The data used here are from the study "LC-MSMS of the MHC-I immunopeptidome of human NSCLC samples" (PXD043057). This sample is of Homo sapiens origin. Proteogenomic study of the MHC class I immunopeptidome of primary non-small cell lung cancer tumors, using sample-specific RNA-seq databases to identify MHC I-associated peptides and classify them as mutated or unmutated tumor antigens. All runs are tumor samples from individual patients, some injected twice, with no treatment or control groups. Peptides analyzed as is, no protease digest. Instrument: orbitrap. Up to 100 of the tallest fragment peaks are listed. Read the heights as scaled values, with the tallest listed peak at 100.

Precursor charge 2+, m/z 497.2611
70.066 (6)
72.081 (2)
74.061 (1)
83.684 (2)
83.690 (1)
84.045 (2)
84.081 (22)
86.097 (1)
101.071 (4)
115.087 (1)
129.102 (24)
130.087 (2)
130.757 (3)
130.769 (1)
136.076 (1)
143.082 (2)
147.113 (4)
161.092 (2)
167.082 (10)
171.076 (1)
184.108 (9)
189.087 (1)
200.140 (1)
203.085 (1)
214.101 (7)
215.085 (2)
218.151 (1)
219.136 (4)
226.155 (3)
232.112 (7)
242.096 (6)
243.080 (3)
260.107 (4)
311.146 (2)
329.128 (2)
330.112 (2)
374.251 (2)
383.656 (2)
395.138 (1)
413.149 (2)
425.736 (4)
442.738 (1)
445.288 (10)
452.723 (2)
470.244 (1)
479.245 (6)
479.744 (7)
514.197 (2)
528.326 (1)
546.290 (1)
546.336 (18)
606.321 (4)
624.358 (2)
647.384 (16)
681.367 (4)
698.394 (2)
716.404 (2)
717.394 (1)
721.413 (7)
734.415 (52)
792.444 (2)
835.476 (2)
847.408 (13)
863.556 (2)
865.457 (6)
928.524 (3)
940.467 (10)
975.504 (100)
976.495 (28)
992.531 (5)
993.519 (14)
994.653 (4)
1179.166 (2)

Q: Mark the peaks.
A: immonium T 74.06, immonium Q-NH3 84.05, immonium K-NH3 84.08, a1 101.07, y1-H2O 129.10, y1-NH3 130.09, y1 147.11, y2-H2O 200.14, y2 218.15, a2 232.11, b2-H2O 242.10, b2-NH3 243.08, b2 260.11, b3-H2O 329.13, b3-NH3 330.11, y3 374.25, y4 445.29, y5-H2O 528.33, y5 546.34, y6 647.38, y7-H2O 716.40, y7-NH3 717.39, y7 734.42, b8 847.41, y8 865.46, prec 993.52

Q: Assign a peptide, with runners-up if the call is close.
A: QMSTTARAK (high, 99%)

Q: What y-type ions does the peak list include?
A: y1, y2, y3, y4, y5, y6, y7 and y8.

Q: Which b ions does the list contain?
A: b2 and b8.

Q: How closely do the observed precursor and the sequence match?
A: The calculated m/z is 497.2609, so the error is +0.3 ppm.